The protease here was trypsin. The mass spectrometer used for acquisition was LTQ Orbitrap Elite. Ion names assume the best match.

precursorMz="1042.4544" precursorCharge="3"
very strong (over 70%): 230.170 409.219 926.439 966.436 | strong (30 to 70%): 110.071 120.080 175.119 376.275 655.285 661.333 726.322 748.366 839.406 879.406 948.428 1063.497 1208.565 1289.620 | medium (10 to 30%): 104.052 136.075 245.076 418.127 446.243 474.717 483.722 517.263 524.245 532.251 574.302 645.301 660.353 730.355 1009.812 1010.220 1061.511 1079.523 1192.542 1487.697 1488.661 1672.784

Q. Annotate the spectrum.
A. y3 at 409.22, whole tag at 230.17, y8 at 926.44, b7 at 966.44, b9 at 1208.57, F immonium at 120.08, H immonium at 110.07, b5 at 748.37, y6 at 726.32, y1 at 175.12, y9 at 1063.50, b6 at 879.41, b7-H2O at 948.43, y7 at 839.41, y5 at 655.29, b4 at 661.33, b3 at 574.30, y4 at 524.25, b2 at 446.24, y9^2 at 532.25, b8 at 1079.52, y10 at 1192.54, M immonium at 104.05, b5-H2O at 730.36, b8-H2O at 1061.51, y11^2 at 645.30

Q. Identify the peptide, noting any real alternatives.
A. (+229.16)-SEQSSMSIEFGQES(+79.97)PEHSLAMDFSR [high]

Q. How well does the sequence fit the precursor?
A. The deviation from the calculated m/z of 1042.4525 is +1.8 ppm.